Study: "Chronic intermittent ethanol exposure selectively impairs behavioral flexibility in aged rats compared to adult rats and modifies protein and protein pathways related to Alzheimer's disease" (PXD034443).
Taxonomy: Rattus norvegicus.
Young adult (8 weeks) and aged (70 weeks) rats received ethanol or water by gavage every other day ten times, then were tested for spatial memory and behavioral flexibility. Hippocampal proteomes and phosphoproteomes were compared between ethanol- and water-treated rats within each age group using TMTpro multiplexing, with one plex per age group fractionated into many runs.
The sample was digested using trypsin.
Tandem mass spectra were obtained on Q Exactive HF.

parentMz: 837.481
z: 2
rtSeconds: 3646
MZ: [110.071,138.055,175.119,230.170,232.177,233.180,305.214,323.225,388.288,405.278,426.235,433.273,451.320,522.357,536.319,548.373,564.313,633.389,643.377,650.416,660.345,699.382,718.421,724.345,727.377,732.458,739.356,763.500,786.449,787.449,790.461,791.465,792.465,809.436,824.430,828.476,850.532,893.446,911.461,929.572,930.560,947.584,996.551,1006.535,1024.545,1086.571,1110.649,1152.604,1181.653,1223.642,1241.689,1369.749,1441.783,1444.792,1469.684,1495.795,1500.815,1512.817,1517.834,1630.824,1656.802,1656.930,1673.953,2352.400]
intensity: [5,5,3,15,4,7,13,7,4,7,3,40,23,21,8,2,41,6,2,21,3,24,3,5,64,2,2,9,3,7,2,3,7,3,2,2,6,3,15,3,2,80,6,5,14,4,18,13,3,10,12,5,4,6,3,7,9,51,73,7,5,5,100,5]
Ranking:
1. (+304.21)-QMYPSIQAK(+304.21) (confidence 99%)
Modified residues: a TMTpro tag on the N-terminus and a TMTpro tag on K9 | Cleavages seen: 8 of 8 | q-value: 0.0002 | From protein: Neurofibromin (Nf1, P97526) | Residues: 1968-1976 | Protein's organism: Rattus norvegicus | Precursor neutral mass: 1672.947 Da
Peak assignments:
| m/z | ion |
|---|---|
| 305.214 | tag ion |
| 405.278 | a1 |
| 426.235 | internal PSIQ |
| 433.273 | b1 |
| 451.320 | y1 |
| 522.357 | y2 |
| 536.319 | a2 |
| 564.313 | b2 |
| 633.389 | y3-NH3 |
| 650.416 | y3 |
| 699.382 | a3 |
| 727.377 | b3 |
| 763.500 | y4 |
| 824.430 | b4 |
| 828.476 | prec-H2O++ |
| 850.532 | y5 |
| 893.446 | b5-H2O |
| 911.461 | b5 |
| 929.572 | y6-H2O |
| 930.560 | y6-NH3 |
| 947.584 | y6 |
| 996.551 | a6 |
| 1006.535 | b6-H2O |
| 1024.545 | b6 |
| 1110.649 | y7 |
| 1152.604 | b7 |
| 1223.642 | b8 |
| 1241.689 | y8 |
| 1673.953 | prec |